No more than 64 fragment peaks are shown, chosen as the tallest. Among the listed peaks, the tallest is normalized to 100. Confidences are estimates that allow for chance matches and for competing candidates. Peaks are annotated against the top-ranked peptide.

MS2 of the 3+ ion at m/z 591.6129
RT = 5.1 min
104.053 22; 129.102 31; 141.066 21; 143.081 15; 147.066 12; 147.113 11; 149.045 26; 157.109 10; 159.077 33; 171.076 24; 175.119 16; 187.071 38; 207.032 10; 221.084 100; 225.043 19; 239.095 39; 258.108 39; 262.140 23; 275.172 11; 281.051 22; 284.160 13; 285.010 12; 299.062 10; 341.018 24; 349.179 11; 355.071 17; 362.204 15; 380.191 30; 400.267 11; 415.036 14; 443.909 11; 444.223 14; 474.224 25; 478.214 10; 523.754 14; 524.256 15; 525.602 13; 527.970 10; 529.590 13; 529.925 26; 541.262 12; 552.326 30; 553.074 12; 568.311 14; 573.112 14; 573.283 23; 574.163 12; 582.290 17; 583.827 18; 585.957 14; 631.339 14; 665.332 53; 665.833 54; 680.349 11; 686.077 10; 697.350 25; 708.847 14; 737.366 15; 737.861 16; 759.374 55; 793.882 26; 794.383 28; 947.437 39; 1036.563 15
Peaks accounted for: 104.053 is Imm-M | 157.109 is y1-H2O | 159.077 is a2 | 175.119 is y1 | 187.071 is b2 | 258.108 is internal P(ox)GS | 284.160 is internal P(ox)GL | 380.191 is y7++ | 474.224 is y9++ | 523.754 is y10++ | 524.256 is y10++ iso1 | 529.590 is y16+++ | 541.262 is internal P(ox)GSP(ox)GL | 665.332 is y13++ | 665.833 is y13++ iso1 | 708.847 is y14++ | 737.366 is y15++ | 737.861 is y15++ iso1 | 759.374 is y7 | 793.882 is y16++ | 794.383 is y16++ iso1 | 947.437 is y9
ID: GEP(ox)GSP(ox)GLVGMP(ox)GNKGDR, 0.40; or something unlisted, 0.60

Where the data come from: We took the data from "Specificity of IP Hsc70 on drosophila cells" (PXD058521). Sampled organism(s): Drosophila melanogaster. The sample: material: cells. Protease: trypsin. The instrument in this experiment was Q Exactive HF; ions were fragmented by HCD.